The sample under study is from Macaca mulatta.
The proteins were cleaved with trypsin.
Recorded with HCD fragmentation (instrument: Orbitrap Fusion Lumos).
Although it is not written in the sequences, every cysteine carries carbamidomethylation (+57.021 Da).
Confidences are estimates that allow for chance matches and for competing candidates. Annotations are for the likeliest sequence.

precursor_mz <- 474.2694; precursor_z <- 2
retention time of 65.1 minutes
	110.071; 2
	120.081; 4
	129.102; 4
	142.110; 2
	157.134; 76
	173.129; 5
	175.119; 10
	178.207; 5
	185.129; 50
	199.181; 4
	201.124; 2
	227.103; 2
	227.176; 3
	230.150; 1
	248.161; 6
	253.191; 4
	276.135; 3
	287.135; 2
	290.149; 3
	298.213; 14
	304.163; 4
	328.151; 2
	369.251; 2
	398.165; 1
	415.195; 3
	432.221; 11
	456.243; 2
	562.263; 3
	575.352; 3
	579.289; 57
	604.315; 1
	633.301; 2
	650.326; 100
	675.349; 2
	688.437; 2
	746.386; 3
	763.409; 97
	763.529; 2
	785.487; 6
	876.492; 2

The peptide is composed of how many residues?
8 residues.

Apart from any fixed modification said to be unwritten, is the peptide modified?
No, there is none to report.

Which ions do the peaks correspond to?
175.119 y1
304.163 y2
432.221 y3
579.289 y4
290.149 y4^2
650.326 y5
763.409 y6
876.492 y7
185.129 b2
298.213 b3
369.251 b4
287.135 y2-NH3
415.195 y3-NH3
562.263 y4-NH3
633.301 y5-NH3
746.386 y6-NH3
157.134 a2
199.181 internal-LL-CO
227.176 internal-LL
276.135 internal-FQ
120.081 imm(F)

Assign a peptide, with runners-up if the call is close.
* ALLAFQER (prob. 0.99)